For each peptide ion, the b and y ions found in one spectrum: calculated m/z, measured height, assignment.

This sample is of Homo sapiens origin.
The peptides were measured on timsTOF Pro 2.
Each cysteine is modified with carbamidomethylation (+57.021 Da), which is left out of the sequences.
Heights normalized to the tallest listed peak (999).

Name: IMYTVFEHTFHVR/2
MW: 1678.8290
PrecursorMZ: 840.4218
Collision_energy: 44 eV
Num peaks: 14
245.13 615 b2
408.20 999 b3
411.25 417 y3
509.24 439 b4
659.36 395 y5
755.38 263 b6
796.42 516 y6
925.46 571 y7
1072.53 467 y8
1122.53 653 b9
1171.60 752 y9
1272.65 450 y10
1435.71 593 y11
1505.72 236 b12

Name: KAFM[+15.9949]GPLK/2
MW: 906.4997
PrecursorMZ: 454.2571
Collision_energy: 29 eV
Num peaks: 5
551.26 999 b5
561.31 952 y5
708.37 892 y6
761.40 932 b7
779.41 463 y7

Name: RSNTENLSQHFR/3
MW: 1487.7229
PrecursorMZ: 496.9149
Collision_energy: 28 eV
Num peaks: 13
322.19 572 y2
408.20 999 b7 2+
459.23 955 b4
459.25 383 y3
587.30 427 y4
588.27 346 b5
623.30 443 y10 2+
674.34 713 y5
702.32 810 b6
787.42 322 y6
815.40 524 b7
901.46 367 y7
902.43 270 b8

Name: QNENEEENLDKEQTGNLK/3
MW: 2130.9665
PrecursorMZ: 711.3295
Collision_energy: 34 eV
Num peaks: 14
243.11 999 b2
431.26 847 y4
573.31 898 y10 2+
630.33 796 y11 2+
660.37 260 y6
759.38 734 y13 2+
789.41 141 y7
823.90 892 y14 2+
880.92 790 y15 2+
945.44 722 y16 2+
987.36 638 b8
993.44 547 b17 2+
1002.46 333 y17 2+
1032.53 547 y9

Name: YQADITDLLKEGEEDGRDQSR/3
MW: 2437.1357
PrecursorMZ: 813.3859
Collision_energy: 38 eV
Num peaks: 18
292.13 703 b2
359.68 951 y6 2+
478.19 602 b4
505.24 671 y4
591.28 740 b5
692.33 449 b6
703.32 486 y12 2+
718.36 248 y6
759.86 206 y13 2+
816.40 407 y14 2+
873.92 740 y15 2+
920.44 333 b8
924.44 999 y16 2+
980.98 122 y17 2+
1024.97 666 b18 2+
1038.50 539 y18 2+
1074.01 888 y19 2+
1138.04 687 y20 2+

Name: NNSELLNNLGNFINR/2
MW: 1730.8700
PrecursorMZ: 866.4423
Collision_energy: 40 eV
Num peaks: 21
289.16 56 y2
316.13 265 b3
402.25 471 y3
445.17 307 b4
549.31 263 y4
558.25 390 b5
663.36 295 y5
671.34 285 b6
720.38 999 y6
785.38 204 b7
833.46 670 y7
899.42 184 b8
947.51 449 y8
1012.51 98 b9
1061.55 314 y9
1174.63 380 y10
1183.57 265 b11
1287.72 272 y11
1330.64 113 b12
1416.76 165 y12
1503.79 214 y13

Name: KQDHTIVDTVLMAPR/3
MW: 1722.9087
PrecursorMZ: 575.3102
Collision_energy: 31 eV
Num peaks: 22
272.17 175 y2
305.65 408 b5 2+
343.21 303 y3
372.19 339 b3
469.24 401 b8 2+
474.25 321 y4
509.25 393 b4
519.76 999 b9 2+
569.30 257 b10 2+
587.33 758 y5
610.29 110 b5
625.84 421 b11 2+
686.40 141 y6
723.38 123 b6
787.45 254 y7
822.45 103 b7
902.48 704 y8
937.47 159 b8
1001.54 249 y9
1038.52 241 b9
1137.59 303 b10
1215.68 331 y11

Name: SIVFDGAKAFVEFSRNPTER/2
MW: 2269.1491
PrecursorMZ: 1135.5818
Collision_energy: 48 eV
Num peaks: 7
502.26 670 y4
859.44 999 y7
1006.51 368 y8
1036.55 586 b10
1135.55 826 y9
1135.61 848 b11
1264.66 179 b12

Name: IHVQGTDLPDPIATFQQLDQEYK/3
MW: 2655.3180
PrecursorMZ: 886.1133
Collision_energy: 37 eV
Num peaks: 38
310.18 724 y2
376.19 135 b7 2+
439.22 260 y3
478.28 320 b4
526.26 779 y8 2+
567.28 854 y4
587.30 969 b11 2+
599.79 704 y9 2+
643.84 430 b12 2+
679.36 769 b13 2+
682.30 500 y5
685.83 849 y11 2+
729.88 699 b14 2+
742.38 355 y12 2+
751.37 380 b7
790.90 989 y13 2+
795.39 999 y6
864.46 455 b8
867.45 455 b16 2+
896.94 535 y15 2+
923.45 415 y7
931.48 799 b17 2+
961.51 619 b9
988.02 170 b18 2+
1045.53 794 b19 2+
1051.51 415 y8
1076.54 320 b10
1090.03 564 y19 2+
1109.56 999 b20 2+
1173.59 544 b11
1174.08 435 b21 2+
1198.57 395 y9
1255.61 310 b22 2+
1286.67 420 b12
1299.62 385 y10
1357.71 290 b13
1370.66 480 y11
1458.76 270 b14

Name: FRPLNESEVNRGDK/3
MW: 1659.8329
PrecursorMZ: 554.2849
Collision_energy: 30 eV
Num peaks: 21
304.18 571 b2
319.16 488 y3
379.20 778 b6 2+
422.72 709 b7 2+
452.73 677 y8 2+
514.31 980 b4
574.27 576 y10 2+
589.31 649 y5
628.36 635 b5
679.34 470 y12 2+
688.37 419 y6
700.36 999 b12 2+
757.39 327 y13 2+
757.40 525 b6
757.87 534 b13 2+
817.42 479 y7
844.43 410 b7
904.45 285 y8
973.47 686 b8
1033.49 553 y9
1147.53 456 y10

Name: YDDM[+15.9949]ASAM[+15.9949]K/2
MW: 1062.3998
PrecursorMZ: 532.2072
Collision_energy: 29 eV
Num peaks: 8
294.15 625 y2
394.12 973 b3
523.25 999 y5
541.16 793 b4
612.20 902 b5
670.29 419 y6
785.32 967 y7
900.34 496 y8

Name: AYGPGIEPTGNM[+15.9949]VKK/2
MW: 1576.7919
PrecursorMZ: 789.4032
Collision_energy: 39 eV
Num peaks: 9
374.28 521 y3
559.29 421 b6
688.33 828 b7
785.38 657 b8
793.42 999 y7
890.48 642 y8
1019.52 414 y9
1132.60 757 y10
1431.69 464 b14

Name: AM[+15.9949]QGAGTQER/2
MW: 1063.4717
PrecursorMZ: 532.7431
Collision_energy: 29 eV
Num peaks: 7
404.16 999 b4
475.20 708 b5
533.27 433 y4
590.29 554 y5
661.33 425 y6
718.35 591 y7
846.41 526 y8

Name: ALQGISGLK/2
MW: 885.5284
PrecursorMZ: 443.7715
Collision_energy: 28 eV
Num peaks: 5
317.22 912 y3
404.25 398 y4
574.36 709 y6
702.41 999 y7
815.50 550 y8